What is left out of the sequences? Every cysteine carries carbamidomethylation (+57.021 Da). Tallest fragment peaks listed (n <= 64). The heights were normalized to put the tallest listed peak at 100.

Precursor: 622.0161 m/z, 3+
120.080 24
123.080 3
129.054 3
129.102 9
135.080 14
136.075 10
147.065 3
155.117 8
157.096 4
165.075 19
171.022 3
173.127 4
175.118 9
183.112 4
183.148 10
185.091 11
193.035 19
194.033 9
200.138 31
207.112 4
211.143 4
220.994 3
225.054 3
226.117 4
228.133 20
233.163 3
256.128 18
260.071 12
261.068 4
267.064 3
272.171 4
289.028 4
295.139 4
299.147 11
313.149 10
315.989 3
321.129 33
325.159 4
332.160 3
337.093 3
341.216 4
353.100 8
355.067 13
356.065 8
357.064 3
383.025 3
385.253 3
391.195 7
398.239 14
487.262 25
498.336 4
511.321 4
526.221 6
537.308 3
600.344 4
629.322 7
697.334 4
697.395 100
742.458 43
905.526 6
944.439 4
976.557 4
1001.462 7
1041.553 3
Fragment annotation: 175.118 is y1; 200.138 is a2; 228.133 is b2; 295.139 is internal PSQ-H2O; 313.149 is internal PSQ; 341.216 is b3; 398.239 is b4; 487.262 is y4; 511.321 is b5; 600.344 is y5; 697.395 is y6
Peptide matches: {"NILGIPSQSGSIPLPQSR": "99%"}
Mods: none
Calculated monoisotopic mass: 1863.0214 Da
Bonds covered: 8 of 17
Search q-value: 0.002
Source protein: RNA-binding protein VTS1 (VTS1, Q08831)
Organism: Saccharomyces cerevisiae
Cleavage: one end was not made by the enzyme

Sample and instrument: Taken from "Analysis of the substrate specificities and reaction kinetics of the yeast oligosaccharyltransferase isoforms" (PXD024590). Species sampled: Saccharomyces cerevisiae. The sample: strain: BY4742 derivative; material: purified oligosaccharyltransferase complex; genotype: OST3 complex only (ost6 deletion, OST3 overexpression, OST4-1D4 tag); extract: tryptic peptides, EndoH deglycosylated. Digestion of the proteins employed trypsin. Spectra were recorded on Q Exactive using HCD fragmentation.